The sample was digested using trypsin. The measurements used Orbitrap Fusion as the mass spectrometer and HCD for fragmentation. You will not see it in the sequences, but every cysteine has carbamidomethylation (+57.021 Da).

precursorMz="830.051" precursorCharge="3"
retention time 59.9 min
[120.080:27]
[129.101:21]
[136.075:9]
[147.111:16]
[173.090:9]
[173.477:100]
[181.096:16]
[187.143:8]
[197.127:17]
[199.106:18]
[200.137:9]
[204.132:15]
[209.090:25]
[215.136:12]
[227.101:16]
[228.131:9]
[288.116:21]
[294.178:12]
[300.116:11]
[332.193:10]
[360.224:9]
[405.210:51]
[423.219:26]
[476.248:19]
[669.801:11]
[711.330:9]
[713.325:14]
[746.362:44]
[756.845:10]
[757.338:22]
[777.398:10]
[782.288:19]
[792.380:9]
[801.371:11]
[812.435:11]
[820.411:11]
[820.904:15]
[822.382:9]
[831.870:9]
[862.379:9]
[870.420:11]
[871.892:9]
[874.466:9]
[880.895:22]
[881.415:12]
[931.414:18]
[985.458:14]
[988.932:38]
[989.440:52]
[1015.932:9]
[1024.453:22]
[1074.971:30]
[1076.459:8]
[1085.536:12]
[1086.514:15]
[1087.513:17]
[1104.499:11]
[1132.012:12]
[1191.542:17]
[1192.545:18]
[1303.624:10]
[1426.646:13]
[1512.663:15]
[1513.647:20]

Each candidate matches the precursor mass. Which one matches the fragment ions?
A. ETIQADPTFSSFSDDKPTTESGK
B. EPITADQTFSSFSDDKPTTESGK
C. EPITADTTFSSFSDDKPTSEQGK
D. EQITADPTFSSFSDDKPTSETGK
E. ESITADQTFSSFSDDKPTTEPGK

The answer is C, EPITADTTFSSFSDDKPTSEQGK. Count the b and y ions that match: 2 for A, 7 for B, 18 for C, 2 for D and 3 for E.

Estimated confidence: 99%
Fragment matches: 120.080 (F immonium) | 129.101 (y1-H2O) | 147.111 (y1) | 199.106 (a2) | 204.132 (y2) | 209.090 (b2-H2O) | 227.101 (b2) | 288.116 (TAD internal) | 332.193 (y3) | 423.219 (b4-H2O) | 669.801 (y12^2) | 713.325 (y13^2) | 746.362 (y7) | 756.845 (y14^2) | 871.892 (b16^2) | 874.466 (y8) | 880.895 (y16^2) | 931.414 (y17^2) | 988.932 (y18^2) | 989.440 (y18^2 isotope) | 1015.932 (y19-NH3^2) | 1024.453 (y19^2) | 1074.971 (y20^2) | 1086.514 (y10-H2O) | 1087.513 (y10-H2O isotope) | 1104.499 (y10) | 1191.542 (y11) | 1192.545 (y11 isotope) | 1512.663 (y14)